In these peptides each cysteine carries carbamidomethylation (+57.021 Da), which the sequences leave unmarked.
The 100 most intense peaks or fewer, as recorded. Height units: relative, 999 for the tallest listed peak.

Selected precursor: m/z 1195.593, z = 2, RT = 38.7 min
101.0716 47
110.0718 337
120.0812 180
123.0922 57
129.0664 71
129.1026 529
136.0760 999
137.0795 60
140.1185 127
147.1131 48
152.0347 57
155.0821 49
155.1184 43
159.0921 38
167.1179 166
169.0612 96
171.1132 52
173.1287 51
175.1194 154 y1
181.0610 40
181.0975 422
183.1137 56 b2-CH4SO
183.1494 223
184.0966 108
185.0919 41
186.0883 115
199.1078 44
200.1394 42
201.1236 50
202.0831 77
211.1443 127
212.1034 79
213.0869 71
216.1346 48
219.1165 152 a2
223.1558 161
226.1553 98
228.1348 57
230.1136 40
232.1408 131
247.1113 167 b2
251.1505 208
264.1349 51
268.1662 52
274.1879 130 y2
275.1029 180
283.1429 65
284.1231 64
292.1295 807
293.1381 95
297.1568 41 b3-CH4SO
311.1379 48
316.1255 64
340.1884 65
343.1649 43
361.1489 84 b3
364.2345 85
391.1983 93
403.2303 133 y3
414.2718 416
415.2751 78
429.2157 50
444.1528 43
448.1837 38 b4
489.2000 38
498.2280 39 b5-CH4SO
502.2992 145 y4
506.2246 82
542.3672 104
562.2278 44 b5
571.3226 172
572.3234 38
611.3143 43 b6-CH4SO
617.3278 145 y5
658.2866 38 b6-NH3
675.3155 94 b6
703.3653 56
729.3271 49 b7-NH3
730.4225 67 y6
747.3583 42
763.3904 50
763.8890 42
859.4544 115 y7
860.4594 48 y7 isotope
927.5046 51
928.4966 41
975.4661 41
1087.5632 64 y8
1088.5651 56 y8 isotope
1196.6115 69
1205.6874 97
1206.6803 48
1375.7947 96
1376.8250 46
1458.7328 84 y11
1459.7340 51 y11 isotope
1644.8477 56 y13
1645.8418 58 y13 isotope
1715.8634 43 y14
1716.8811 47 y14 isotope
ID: M[Oxidation]VNSNLASVEELK[Succinyl]EIDVEVR, 99%
Molecular formula: C100H168N26O39S; Theoretical neutral mass: 2389.1683 Da; Matched intensity: 21%; Backbone bonds with an ion: 15 of 19; From protein: Pyruvate dehydrogenase E1 component subunit alpha, somatic form, mitochondrial (Pdha1, P35486); Residues: 324-343; Organism: Mus musculus; Stretches of unproven order: M1-V2, S8-V9, E10-L12

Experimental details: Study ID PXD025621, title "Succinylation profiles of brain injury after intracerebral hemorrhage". The sample material stems from Mus musculus. Recorded for this sample: strain: C57BL/6; material: brain tissue; treatment: sham (saline injection); time: 3 days after surgery; extract: succinyllysine-enriched peptides. Peptides were produced with trypsin as the protease. MS2 spectra: HCD, acquired on Q Exactive HF.